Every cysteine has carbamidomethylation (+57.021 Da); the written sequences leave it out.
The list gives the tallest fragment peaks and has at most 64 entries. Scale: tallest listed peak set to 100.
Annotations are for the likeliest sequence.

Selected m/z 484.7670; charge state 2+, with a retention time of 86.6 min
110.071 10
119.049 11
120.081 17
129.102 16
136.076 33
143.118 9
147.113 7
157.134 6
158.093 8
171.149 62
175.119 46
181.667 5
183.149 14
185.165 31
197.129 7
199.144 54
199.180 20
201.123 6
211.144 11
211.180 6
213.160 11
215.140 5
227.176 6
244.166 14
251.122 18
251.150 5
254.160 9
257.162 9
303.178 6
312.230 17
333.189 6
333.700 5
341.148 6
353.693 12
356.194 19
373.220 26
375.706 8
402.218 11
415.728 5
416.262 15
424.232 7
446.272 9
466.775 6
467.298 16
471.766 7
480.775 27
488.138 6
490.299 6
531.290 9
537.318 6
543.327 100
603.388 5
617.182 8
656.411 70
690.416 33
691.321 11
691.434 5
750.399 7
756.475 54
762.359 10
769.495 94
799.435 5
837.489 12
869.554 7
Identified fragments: 175.119 (y1 +R), 490.299 (y4 +TTL), 603.388 (y5 +I), 690.416 (y6 +S), 837.489 (y7 +F), 158.093 (y1-NH3), 251.122 (a2), 120.081 (imm. F)
Assignment: MFSITTLR, 0.90
Chemical formula: C43H73N11O12S | Calculated monoisotopic mass: 967.5161 Da | Share of listed intensity explained: 13% | Cleavages seen: 5 of 7 | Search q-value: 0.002 | Protein match: Trehalose-2-sulfate acyltransferase PapA2 (papA2, P9WIK7) | Protein's organism: Mycobacterium tuberculosis
Further peaks fit a co-eluting peptide: VVLLGIPTR [z=2] - 199.144 (b2), 312.230 (b3), 373.220 (y3), 543.327 (y5), 656.411 (y6), 769.495 (y7)

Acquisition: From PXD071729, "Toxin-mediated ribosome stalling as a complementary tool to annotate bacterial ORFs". This one is from Mycobacterium tuberculosis H37Rv. Proteolysis: trypsin. The measurements were made on Orbitrap Eclipse.